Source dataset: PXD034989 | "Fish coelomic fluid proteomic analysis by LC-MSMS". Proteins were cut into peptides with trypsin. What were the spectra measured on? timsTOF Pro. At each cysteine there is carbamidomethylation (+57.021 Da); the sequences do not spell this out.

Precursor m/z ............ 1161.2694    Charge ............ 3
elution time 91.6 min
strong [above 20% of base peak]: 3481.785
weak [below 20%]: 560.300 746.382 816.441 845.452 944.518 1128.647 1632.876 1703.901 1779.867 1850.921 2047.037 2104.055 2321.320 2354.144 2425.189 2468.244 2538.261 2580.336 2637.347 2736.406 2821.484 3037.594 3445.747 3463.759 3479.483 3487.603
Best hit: TTSSGNILQLSHPLNSEAPVGSYAIVVWIGENK
Assignment confidence: 0.90
Alternatives: none
Bond coverage: 12 of 32
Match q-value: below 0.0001
Precursor neutral mass: 3480.786 Da
Peak annotations:
y5	560.30
y6	746.38
y15 2+	816.44
y7	845.45
y8	944.52
y10	1128.65
b17	1779.87
b18	1850.92
b20	2047.04
b21	2104.06
b23	2354.14
b24	2425.19
b25	2538.26
y24	2580.34
b26	2637.35
b27	2736.41
y26	2821.48
precursor	3481.79